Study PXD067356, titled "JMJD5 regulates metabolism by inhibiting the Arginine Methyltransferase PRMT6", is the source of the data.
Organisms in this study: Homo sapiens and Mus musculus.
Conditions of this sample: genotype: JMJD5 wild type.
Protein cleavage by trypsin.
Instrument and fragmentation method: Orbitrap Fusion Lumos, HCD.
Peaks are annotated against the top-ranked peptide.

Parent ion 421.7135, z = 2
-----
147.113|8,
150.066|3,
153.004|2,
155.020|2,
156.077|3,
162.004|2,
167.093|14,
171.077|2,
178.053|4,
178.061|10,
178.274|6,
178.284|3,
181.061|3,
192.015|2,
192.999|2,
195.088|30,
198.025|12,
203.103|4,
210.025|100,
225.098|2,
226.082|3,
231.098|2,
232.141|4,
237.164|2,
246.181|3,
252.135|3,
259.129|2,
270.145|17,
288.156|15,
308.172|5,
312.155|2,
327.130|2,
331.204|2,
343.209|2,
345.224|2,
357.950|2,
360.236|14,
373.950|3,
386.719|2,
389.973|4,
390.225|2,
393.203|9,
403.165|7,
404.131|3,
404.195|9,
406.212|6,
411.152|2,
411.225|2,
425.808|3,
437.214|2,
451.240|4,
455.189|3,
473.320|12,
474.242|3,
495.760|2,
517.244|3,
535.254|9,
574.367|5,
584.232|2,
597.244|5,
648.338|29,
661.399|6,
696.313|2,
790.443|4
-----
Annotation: {"y1": 147.113, "y2": 246.181, "y3": 406.212, "y4": 535.254, "y5": 648.338, "y6++": 393.203, "b2": 195.088, "b3": 308.172, "b4": 437.214, "b5": 597.244, "b6": 696.313, "y4-H2O": 517.244, "y4-H2O++": 259.129, "a2": 167.093, "int(LEC[Carbamidomethyl])": 403.165}
Likeliest peptide: GHLEC[Carbamidomethyl]VK (0.99)
PTMs: carbamidomethylation on C5
Elemental formula: C35H59N11O11S
Precursor mass error: +1.0 ppm
Matched intensity: 31%
Cleavages seen: 6 of 6
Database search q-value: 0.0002
Precursor neutral mass: 841.412 Da
Stretches of unproven order: none